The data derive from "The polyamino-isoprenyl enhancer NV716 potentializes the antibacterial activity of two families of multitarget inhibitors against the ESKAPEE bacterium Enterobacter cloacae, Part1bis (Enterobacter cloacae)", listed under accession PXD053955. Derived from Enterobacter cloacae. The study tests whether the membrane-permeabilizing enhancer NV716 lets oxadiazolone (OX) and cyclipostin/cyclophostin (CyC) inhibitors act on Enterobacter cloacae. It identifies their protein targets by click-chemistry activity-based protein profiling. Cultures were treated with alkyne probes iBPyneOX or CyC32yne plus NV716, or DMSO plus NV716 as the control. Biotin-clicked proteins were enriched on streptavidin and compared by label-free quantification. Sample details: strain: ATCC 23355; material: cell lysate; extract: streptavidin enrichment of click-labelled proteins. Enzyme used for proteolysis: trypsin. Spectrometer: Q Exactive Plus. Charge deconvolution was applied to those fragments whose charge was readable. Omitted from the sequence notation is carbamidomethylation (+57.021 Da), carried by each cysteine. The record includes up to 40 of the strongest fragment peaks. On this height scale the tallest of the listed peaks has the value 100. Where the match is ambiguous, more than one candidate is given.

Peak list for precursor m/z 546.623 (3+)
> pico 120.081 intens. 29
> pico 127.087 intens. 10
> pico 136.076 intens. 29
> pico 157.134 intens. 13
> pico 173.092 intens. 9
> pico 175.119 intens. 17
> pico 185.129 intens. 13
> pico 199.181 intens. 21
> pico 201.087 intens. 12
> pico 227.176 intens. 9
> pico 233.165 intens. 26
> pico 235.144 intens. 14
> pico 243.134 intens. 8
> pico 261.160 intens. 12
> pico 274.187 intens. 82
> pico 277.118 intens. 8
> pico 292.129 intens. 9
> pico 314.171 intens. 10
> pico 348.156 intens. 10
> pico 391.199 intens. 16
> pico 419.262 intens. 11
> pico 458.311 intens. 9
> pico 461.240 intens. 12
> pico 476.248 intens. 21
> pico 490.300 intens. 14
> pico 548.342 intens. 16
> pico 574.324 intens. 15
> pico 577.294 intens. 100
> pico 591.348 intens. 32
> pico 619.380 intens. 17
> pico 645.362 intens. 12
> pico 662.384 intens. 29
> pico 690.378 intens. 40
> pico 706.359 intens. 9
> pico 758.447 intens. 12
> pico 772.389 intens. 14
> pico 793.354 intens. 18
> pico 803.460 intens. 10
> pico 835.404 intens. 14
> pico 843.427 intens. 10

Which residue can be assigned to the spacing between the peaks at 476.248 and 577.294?
The separation is 101.046, consistent with threonine (T) at residue mass 101.048.

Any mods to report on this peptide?
No, nothing to report.

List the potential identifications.
VYQMLAELITSDVR, probability 99%

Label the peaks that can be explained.
136.076 immonium Y
157.134 int LA-CO
173.092 int AE-CO
175.119 y1
185.129 int LA
199.181 int LI-CO
201.087 int AE
227.176 int LI
235.144 a2
243.134 int EL
274.187 y2
292.129 int YQ
314.171 int LAE
391.199 b3
476.248 y4
577.294 y5
690.378 y6
706.359 b6
803.460 y7
835.404 b7

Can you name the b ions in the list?
b3, b6 and b7.

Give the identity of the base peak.
It is y5 at m/z 577.294: the last 5 residues (TSDVR), charge 1+.

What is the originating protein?
Glycerol-3-phosphate acyltransferase (plsB, A0AB37VC60), residues 783 to 796.

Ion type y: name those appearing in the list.
y1, y2, y4, y5, y6 and y7.